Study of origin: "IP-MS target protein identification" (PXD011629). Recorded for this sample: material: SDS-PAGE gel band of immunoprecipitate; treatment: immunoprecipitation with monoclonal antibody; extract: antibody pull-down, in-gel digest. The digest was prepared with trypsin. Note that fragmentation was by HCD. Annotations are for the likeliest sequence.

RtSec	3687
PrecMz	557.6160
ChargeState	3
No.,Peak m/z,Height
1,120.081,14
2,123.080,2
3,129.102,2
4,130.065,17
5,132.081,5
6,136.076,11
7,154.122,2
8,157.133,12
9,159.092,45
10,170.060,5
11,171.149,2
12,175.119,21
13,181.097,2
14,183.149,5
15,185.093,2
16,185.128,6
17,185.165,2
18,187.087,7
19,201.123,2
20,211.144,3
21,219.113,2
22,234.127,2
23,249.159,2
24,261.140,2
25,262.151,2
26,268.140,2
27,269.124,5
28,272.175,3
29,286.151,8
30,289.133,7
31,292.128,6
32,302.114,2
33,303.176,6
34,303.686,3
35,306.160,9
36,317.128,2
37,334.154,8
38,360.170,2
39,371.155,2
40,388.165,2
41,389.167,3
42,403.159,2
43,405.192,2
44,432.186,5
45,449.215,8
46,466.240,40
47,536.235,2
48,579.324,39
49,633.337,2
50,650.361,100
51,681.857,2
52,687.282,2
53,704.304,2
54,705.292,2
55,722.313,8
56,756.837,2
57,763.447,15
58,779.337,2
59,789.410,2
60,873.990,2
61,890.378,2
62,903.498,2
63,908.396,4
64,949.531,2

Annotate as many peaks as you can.
650.361: y5; 159.092: imm W; 466.240: y3; 579.324: y4; 175.119: y1; 763.447: y6; 120.081: imm F; 157.133: int. IA-CO; 136.076: imm Y; 306.160: a2; 449.215: y3-NH3; 286.151: y2-NH3; 722.313: b6; 334.154: b2; 303.176: y2; 292.128: int. YQ; 185.128: int. IA; 908.396: b7; 389.167: int. ATTD; 704.304: b6-H2O; 405.192: b3; 949.531: y7; 890.378: b7-H2O; 302.114: int. DW; 403.159: int. TDW; 633.337: y5-NH3; 219.113: int. FA

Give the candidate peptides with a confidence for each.
WFATTDWIAIYQR (99%)

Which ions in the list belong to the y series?
y1, y2, y3, y4, y5, y6 and y7.